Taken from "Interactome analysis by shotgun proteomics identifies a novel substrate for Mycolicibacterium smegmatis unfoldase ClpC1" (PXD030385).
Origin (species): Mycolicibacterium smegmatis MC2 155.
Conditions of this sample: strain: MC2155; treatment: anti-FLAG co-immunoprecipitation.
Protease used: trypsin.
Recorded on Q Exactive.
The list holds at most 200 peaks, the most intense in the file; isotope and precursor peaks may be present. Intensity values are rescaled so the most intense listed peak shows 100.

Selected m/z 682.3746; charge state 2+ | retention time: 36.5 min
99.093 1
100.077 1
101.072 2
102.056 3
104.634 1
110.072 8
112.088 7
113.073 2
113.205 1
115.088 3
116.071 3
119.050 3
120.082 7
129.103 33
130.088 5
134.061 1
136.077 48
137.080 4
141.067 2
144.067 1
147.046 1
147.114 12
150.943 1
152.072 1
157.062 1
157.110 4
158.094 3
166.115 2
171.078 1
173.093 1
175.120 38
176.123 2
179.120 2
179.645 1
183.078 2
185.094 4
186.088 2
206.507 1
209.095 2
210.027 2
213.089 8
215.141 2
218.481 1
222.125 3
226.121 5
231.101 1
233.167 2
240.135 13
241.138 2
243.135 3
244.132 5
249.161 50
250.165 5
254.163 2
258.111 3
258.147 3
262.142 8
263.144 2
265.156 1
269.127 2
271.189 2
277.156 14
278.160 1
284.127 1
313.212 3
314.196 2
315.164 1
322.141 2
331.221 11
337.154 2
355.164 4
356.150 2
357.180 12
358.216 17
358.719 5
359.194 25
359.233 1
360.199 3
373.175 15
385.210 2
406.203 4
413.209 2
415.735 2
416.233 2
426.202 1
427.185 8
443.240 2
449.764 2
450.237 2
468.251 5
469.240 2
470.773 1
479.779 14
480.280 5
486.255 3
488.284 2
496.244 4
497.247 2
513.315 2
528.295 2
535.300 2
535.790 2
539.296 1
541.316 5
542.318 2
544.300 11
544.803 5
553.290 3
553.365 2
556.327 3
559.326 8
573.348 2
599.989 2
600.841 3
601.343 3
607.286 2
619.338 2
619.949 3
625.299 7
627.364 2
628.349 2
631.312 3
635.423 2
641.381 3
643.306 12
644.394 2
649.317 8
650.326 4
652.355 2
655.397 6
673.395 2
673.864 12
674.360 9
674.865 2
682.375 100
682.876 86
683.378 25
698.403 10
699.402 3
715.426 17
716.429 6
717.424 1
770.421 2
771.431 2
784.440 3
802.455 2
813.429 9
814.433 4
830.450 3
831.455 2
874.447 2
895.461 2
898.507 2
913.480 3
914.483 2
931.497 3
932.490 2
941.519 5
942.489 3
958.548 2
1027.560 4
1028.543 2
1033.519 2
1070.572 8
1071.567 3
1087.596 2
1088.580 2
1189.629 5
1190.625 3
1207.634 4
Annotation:
ion	m/z
y1 +R	175.120
y2 +R	331.221
y4 +LE	573.348
y5 +A	644.394
y6 +A	715.426
y6²⁺	358.216
y7 +D	830.450
y7²⁺	415.735
y8 +K	958.548
y8²⁺	479.779
y9 +E	1087.596
y9²⁺	544.300
y10²⁺ +I	600.841
b2 +YI	277.156
b3 +E	406.203
b5 +KD	649.317
b9	1033.519
b10 +R	1189.629
y1-H2O	157.110
y1-NH3	158.094
y2-H2O	313.212
y2-NH3	314.196
y3-NH3	443.240
y4-NH3	556.327
y5-NH3	627.364
y6-NH3	698.403
y7-NH3	813.429
y8-NH3	941.519
y8-H2O²⁺	470.773
y9-NH3	1070.572
y9-H2O²⁺	535.300
y9-NH3²⁺	535.790
b5-H2O	631.312
a2	249.161
parent-NH3²⁺	673.864
parent²⁺	682.375
int. IE-CO	215.141
int. EK-H2O	240.135
int. IE	243.135
int. KD	244.132
int. DAA	258.111
int. EK	258.147
int. EKD-H2O	355.164
int. EKD	373.175
int. AALE	385.210
int. IEKD	486.255
Imm-E	102.056
Imm-R-NH3	112.088
Imm-Y	136.077
Imm-Y+i	137.080
y1+i	176.123
int. EK-H2O+i	241.138
a2+i	250.165
b2+i	278.160
y6²⁺+i	358.719
y7²⁺+i	416.233
y8²⁺+i	480.280
y9²⁺+i	544.803
y10²⁺+i	601.343
b5+i	650.326
parent-NH3²⁺+i	674.360
parent-NH3²⁺+2i	674.865
parent²⁺+i	682.876
parent²⁺+2i	683.378
y6-NH3+i	699.402
y6+i	716.429
y7-NH3+i	814.433
y7+i	831.455
y9-NH3+i	1071.567
b10+i	1190.625
Best hit: YIEKDAALERR
ID confidence: 0.99
Modifications: none; Chemical formula: C59H98N18O19; Theoretical neutral mass: 1362.7256 Da; Explained intensity: 66%; Backbone bonds with an ion: 9 of 10; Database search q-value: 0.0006; Measured neutral mass: 1362.735 Da